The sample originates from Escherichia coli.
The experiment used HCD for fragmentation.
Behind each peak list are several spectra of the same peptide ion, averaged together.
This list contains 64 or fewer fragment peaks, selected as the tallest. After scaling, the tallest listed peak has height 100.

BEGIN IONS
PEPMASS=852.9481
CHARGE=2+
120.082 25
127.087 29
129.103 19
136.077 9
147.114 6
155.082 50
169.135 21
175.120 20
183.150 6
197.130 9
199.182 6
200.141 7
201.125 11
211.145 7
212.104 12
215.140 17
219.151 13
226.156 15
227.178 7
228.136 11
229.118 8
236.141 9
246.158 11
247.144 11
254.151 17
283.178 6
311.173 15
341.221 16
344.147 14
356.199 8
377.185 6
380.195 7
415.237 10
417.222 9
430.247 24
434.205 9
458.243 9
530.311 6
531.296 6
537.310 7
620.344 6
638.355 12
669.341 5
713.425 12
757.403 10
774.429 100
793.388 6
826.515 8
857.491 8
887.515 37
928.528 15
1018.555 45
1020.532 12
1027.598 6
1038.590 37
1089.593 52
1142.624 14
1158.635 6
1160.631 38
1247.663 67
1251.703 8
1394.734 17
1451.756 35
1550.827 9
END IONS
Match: GPVGFSAAMLPFLQNR [high, 99%]
Mods: none
Molecular formula: C78H121N21O20S
Monoisotopic mass: 1703.8817 Da
Share of listed intensity explained: 66%
Cleavages seen: 12 of 15
Source protein: Endoglucanase (bcsZ, P37651)
Residues: 296-311
Species: Escherichia coli
Peaks accounted for: 175.120 (y1), 417.222 (y3), 530.311 (y4), 774.429 (y6), 887.515 (y7), 1018.555 (y8), 1089.593 (y9), 1160.631 (y10), 1247.663 (y11), 1394.734 (y12), 1451.756 (y13), 1550.827 (y14), 155.082 (b2), 254.151 (b3), 311.173 (b4), 458.243 (b5), 757.403 (y6-NH3), 236.141 (b3-H2O), 669.341 (b8-H2O), 127.087 (a2), 226.156 (a3), 283.178 (a4), 430.247 (a5), 169.135 (internal-PV-CO), 183.150 (internal-LP-CO), 197.130 (internal-PV), 211.145 (internal-LP), 356.199 (internal-LQN), 377.185 (internal-FSAA), 120.082 (imm(F))